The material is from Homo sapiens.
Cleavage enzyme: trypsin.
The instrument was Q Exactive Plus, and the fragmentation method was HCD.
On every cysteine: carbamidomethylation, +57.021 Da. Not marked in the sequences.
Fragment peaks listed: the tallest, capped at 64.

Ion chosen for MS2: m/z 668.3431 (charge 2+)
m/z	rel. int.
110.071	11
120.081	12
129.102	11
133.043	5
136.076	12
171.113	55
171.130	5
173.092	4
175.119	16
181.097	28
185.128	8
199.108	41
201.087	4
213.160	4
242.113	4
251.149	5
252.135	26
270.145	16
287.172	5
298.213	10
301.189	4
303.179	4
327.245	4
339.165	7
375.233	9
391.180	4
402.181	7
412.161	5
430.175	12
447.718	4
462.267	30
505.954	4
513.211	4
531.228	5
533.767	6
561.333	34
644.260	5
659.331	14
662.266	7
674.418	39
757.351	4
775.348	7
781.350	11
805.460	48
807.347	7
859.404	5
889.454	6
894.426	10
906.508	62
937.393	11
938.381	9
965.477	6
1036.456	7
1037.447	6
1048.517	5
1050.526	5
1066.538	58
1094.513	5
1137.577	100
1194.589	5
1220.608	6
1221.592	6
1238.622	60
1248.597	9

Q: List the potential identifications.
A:
#1 PTACTMLVSSLR - 0.99

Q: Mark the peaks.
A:
| m/z | ion |
|---|---|
| 175.119 | y1 |
| 375.233 | y3 |
| 462.267 | y4 |
| 561.333 | y5 |
| 674.418 | y6 |
| 805.460 | y7 |
| 906.508 | y8 |
| 1066.538 | y9 |
| 533.767 | y9++ |
| 1137.577 | y10 |
| 1238.622 | y11 |
| 199.108 | b2 |
| 270.145 | b3 |
| 430.175 | b4 |
| 531.228 | b5 |
| 662.266 | b6 |
| 775.348 | b7 |
| 1220.608 | y11-H2O |
| 1221.592 | y11-NH3 |
| 181.097 | b2-H2O |
| 252.135 | b3-H2O |
| 412.161 | b4-H2O |
| 513.211 | b5-H2O |
| 644.260 | b6-H2O |
| 171.113 | a2 |
| 402.181 | a4 |
| 659.331 | precursor-H2O++ |
| 173.092 | internal TA |
| 213.160 | internal LV |
| 133.043 | immonium C(cam) |

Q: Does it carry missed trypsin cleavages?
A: Zero.

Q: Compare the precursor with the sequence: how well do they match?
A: The error is +2.2 ppm relative to the theoretical m/z of 668.3416.

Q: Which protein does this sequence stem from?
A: Pyruvate carboxylase, mitochondrial (PC, P11498), residues 749 to 760.